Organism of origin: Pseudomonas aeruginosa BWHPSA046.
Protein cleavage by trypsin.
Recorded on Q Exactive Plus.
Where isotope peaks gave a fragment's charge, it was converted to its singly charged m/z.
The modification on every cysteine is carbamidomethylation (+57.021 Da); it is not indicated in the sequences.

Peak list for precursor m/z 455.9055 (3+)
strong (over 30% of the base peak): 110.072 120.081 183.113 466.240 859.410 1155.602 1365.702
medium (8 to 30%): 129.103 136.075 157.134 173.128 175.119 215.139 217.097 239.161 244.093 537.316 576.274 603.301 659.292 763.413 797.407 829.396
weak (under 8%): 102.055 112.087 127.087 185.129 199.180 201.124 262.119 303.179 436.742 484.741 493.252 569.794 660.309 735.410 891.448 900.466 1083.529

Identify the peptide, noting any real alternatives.
[Gln->pyro-Glu]-QVGLRPEHYQR
Conf.: high, 99%

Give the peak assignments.
parent = 1365.702, y9 = 1155.602, imm. H = 110.072, a2 = 183.113, y3 = 466.240, y1 = 175.119, y4 = 603.301, b7 = 763.413, y6 = 829.396, imm. Y = 136.075, b5 = 537.316, a7 = 735.410, y7^2 = 493.252, b8 = 900.466, y7-17^2 = 484.741, y9-17^2 = 569.794, imm. E = 102.055, y2 = 303.179, imm. R-17 = 112.087

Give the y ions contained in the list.
y1, y2, y3, y4, y6, y7 and y9.

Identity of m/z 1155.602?
The peak at m/z 1155.602 is assigned to y9, which represents the last 9 residues (GLRPEHYQR), charge 1+.

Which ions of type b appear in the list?
b5, b7 and b8.